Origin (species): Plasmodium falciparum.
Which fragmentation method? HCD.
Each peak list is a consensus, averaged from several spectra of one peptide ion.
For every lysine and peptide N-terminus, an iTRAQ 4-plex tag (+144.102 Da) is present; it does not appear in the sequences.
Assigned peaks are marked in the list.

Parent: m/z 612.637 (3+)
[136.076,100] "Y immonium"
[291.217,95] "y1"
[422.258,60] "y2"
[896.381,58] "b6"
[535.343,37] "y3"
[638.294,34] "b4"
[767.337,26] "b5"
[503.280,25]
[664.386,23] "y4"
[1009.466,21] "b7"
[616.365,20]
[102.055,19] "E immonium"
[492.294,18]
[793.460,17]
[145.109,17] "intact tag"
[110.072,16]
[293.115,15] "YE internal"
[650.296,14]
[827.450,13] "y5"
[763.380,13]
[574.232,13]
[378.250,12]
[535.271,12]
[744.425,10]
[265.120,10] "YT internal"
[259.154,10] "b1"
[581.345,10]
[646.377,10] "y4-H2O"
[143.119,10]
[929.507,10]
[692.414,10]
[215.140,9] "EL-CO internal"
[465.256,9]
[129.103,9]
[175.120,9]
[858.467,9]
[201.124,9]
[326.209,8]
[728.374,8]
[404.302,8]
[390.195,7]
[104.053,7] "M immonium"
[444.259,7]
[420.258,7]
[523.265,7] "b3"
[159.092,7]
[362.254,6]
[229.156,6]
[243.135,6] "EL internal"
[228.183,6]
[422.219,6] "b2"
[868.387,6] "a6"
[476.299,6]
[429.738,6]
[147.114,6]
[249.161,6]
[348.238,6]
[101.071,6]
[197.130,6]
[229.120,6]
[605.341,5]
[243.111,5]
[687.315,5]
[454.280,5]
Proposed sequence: NYTDEELYELMK (prob. 99%)
Calculated mass: 1834.8903 Da; Backbone bonds with an ion: 11 of 11; Organism: Plasmodium falciparum; Stretches of unproven order: none